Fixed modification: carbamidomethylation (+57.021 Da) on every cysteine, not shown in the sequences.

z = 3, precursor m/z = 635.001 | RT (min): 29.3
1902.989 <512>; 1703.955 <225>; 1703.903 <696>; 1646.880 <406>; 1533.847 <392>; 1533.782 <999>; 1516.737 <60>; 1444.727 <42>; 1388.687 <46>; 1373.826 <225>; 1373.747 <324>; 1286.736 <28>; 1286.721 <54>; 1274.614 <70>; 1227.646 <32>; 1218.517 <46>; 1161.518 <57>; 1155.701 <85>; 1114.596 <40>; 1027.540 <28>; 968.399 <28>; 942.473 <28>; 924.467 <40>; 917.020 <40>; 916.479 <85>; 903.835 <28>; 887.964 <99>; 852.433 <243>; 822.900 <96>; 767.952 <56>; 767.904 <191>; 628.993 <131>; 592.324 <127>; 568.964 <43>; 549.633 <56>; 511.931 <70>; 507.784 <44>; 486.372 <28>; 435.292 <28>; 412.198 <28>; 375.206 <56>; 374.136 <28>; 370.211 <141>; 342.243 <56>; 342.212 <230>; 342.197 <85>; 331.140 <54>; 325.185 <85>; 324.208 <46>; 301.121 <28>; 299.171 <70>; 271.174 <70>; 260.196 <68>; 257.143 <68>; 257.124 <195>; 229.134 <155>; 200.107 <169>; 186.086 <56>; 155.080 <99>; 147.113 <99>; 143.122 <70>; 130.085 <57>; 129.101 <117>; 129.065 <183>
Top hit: AGAGICSMGVMRPELIIK (99%)
Molecular formula: C81H143N23O23S3
Calculated monoisotopic mass: 1901.9889 Da
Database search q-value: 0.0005
Measured neutral mass: 1901.981 Da
Order not fixed by the main ion series: G9-E14
Annotation:
b2 129.065
y1-H2O 129.101
y1-NH3 130.085
y1 147.113
GAG internal 186.086
b4 257.124
y2 260.196
GAGI internal 299.171
a5 342.212
b5 370.211
y4 486.372
parent-H2O+++ 628.993
y16++ 887.964
y17++ 916.479
y10 1155.701
y11 1286.736
y12 1373.747
y13 1533.782
y14 1646.880
y15 1703.903
parent 1902.989

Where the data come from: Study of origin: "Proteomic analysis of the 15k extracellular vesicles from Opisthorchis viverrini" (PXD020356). Sample species: Opisthorchis viverrini. The study characterises the proteome of the larger extracellular vesicles (microvesicles pelleting at 15,000 g) released by the liver fluke Opisthorchis viverrini. Vesicles were split into surface-exposed peptides, luminal cargo and membrane-associated proteins, and each fraction was analysed by LC-MS/MS. The sample: material: extracellular vesicles pelleting at 15,000 g (microvesicles); extract: EV cargo (luminal) proteins. Protease used: trypsin. Mass spectrometer: TripleTOF 6600.